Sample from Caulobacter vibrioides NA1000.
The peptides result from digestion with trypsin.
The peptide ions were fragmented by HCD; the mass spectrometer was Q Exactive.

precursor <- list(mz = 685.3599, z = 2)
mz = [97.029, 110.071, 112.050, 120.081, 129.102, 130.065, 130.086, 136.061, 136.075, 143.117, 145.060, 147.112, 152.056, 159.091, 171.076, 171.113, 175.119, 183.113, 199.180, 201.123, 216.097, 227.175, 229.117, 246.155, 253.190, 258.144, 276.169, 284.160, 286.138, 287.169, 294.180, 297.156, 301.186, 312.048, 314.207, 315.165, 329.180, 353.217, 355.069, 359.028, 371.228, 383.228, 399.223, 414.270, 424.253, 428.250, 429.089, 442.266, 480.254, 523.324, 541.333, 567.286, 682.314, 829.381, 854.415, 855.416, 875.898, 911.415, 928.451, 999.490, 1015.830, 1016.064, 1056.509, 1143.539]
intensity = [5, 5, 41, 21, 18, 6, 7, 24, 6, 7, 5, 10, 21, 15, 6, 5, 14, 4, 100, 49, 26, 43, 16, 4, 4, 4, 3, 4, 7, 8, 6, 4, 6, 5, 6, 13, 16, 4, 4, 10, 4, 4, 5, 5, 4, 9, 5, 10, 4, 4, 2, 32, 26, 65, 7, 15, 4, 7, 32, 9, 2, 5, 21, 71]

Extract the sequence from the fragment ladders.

Given a precursor m/z of 685.3599 and a charge of 2+, the neutral mass equals 1368.705 Da.

y series, read from the C-terminus, starting from water plus a proton (19.018):
y1 175.119: +156.101 = R
y2 246.155: +71.036 = A
y4 480.254: +234.099 = maybe A + Y, or F + S, or H + P; order not shown
y5 567.286: +87.032 = S
y6 682.314: +115.028 = D
y7 829.381: +147.067 = F
y8 928.451: +99.070 = V
y9 999.490: +71.039 = A
y10 1056.509: +57.019 = G
y11 1143.539: +87.030 = S
Last y ion to MH+: 226.17 = possibly L/I + L/I

Reading the b ions from the N-terminus, with a proton (1.007) as the start:
b2 227.175: +226.168 = possibly L/I + L/I
b3 314.207: +87.032 = S
b4 371.228: +57.021 = G
b5 442.266: +71.038 = A
b6 541.333: +99.067 = V

Combined: [226.168 Da]SGAVFDS[234.099 Da]AR. These steps give only the mass of each gap.

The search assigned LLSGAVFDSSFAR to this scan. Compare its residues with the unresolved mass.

LL weighs 226.168, for the gap of 226.168.
SF weighs 234.100, for the gap of 234.099.
Its calculated mass is 1368.704 Da, and the precursor gives 1368.705.

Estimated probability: 0.99
Annotation:
- immonium F, 120.081
- internal AV-CO, 143.117
- internal SG, 145.060
- internal AV, 171.113
- y1, 175.119
- internal LS-H2O, 183.113
- a2, 199.180
- internal LS, 201.123
- internal SGA, 216.097
- b2, 227.175
- y2, 246.155
- internal LSG, 258.144
- b3, 314.207
- internal SGAV, 315.165
- internal LSGA, 329.180
- b4-H2O, 353.217
- b4, 371.228
- a5, 414.270
- b5-H2O, 424.253
- b5, 442.266
- y4, 480.254
- b6-H2O, 523.324
- b6, 541.333
- y5, 567.286
- y6, 682.314
- y7, 829.381
- y8-NH3, 911.415
- y8, 928.451
- y9, 999.490
- y10, 1056.509
- y11, 1143.539